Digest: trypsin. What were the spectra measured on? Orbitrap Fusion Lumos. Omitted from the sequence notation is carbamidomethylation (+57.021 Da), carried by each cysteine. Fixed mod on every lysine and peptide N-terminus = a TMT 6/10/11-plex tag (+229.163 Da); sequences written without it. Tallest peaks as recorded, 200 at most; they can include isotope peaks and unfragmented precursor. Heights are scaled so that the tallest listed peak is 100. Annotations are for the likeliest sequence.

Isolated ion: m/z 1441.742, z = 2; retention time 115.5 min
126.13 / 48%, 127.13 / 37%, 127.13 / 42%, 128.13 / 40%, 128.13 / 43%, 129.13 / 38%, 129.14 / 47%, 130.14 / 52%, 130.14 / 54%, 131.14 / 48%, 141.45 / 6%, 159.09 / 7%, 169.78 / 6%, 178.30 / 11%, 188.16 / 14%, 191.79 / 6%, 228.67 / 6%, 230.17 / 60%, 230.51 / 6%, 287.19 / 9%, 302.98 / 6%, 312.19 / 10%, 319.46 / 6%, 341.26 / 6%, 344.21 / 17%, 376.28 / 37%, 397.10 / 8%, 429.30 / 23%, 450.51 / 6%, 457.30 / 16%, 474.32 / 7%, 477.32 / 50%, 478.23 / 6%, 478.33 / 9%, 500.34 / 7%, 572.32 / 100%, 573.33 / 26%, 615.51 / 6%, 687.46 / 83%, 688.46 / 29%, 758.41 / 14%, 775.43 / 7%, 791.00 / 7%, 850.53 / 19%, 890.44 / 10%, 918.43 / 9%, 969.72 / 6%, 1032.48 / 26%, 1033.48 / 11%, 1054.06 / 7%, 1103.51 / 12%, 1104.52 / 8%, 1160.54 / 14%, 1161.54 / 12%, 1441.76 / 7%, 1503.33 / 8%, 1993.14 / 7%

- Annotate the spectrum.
  572.32: b4, 687.46: y4, 230.17: tag ion, 130.14: reporter, 130.14: reporter, 477.32: y2, 131.14: reporter, 126.13: reporter, 129.14: reporter, 128.13: reporter, 127.13: reporter, 128.13: reporter, 129.13: reporter, 376.28: y1, 127.13: reporter, 688.46: y4 M+1, 573.33: b4 M+1, 1032.48: b7, 429.30: a3, 850.53: y5, 344.21: b2, 457.30: b3, 758.41: b5, 1160.54: b9, 1161.54: b9 M+1, 1103.51: b8, 1033.48: b7 M+1, 312.19: int PIT, 890.44: a6, 478.33: y2 M+1, 287.19: b1, 918.43: b6, 1104.52: b8 M+1, 159.09: Imm-W, 478.23: int SVQY

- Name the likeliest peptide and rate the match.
  1. GGLDWCNAGWLSDGSVQYPITK (firm)

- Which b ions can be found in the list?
  b1, b2, b3, b4, b5, b6, b7, b8 and b9.

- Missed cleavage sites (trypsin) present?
  Zero missed sites.

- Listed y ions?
  y1, y2, y4 and y5.